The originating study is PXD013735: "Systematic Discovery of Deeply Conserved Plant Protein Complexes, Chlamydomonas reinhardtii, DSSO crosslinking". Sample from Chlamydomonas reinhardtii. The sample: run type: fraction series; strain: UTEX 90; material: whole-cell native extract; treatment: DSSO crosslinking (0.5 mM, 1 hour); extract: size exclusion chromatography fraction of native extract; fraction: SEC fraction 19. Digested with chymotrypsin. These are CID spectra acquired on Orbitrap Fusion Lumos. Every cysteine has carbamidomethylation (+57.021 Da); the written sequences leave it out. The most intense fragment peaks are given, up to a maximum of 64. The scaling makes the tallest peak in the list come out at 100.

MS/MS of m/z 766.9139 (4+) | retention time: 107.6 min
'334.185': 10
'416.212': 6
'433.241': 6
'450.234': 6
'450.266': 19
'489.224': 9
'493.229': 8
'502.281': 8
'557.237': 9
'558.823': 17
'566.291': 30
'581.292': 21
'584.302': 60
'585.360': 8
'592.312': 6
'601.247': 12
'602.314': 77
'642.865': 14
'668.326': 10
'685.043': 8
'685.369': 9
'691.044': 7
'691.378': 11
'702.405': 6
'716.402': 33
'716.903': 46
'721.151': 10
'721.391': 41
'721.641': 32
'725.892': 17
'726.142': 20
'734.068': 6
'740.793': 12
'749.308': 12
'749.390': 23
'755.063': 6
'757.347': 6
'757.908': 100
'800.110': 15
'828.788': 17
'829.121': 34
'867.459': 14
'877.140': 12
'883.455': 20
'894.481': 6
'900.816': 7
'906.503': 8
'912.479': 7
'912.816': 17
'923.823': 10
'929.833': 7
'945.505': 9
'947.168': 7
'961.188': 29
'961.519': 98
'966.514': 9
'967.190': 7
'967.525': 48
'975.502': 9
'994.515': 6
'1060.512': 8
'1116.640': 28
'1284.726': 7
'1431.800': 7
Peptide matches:
#1 APVPVSANLGPLPAFPSPASSIQVVSGSASIF (0.60)
Assigned peaks:
'334.185': 10 [?]
'416.212': 6 [?]
'433.241': 6 [?]
'450.234': 6 [?]
'450.266': 19 [?]
'489.224': 9 [?]
'493.229': 8 [?]
'502.281': 8 [?]
'557.237': 9 [?]
'558.823': 17 [?]
'566.291': 30 [?]
'581.292': 21 [y6]
'584.302': 60 [?]
'585.360': 8 [?]
'592.312': 6 [?]
'601.247': 12 [?]
'602.314': 77 [?]
'642.865': 14 [?]
'668.326': 10 [y7]
'685.043': 8 [?]
'685.369': 9 [?]
'691.044': 7 [?]
'691.378': 11 [?]
'702.405': 6 [?]
'716.402': 33 [?]
'716.903': 46 [?]
'721.151': 10 [?]
'721.391': 41 [?]
'721.641': 32 [?]
'725.892': 17 [?]
'726.142': 20 [?]
'734.068': 6 [?]
'740.793': 12 [?]
'749.308': 12 [?]
'749.390': 23 [y8-H2O]
'755.063': 6 [?]
'757.347': 6 [?]
'757.908': 100 [?]
'800.110': 15 [?]
'828.788': 17 [?]
'829.121': 34 [?]
'867.459': 14 [?]
'877.140': 12 [?]
'883.455': 20 [?]
'894.481': 6 [?]
'900.816': 7 [?]
'906.503': 8 [b10]
'912.479': 7 [?]
'912.816': 17 [?]
'923.823': 10 [?]
'929.833': 7 [?]
'945.505': 9 [?]
'947.168': 7 [?]
'961.188': 29 [?]
'961.519': 98 [?]
'966.514': 9 [?]
'967.190': 7 [?]
'967.525': 48 [?]
'975.502': 9 [?]
'994.515': 6 [y10]
'1060.512': 8 [?]
'1116.640': 28 [b12]
'1284.726': 7 [b14]
'1431.800': 7 [b15]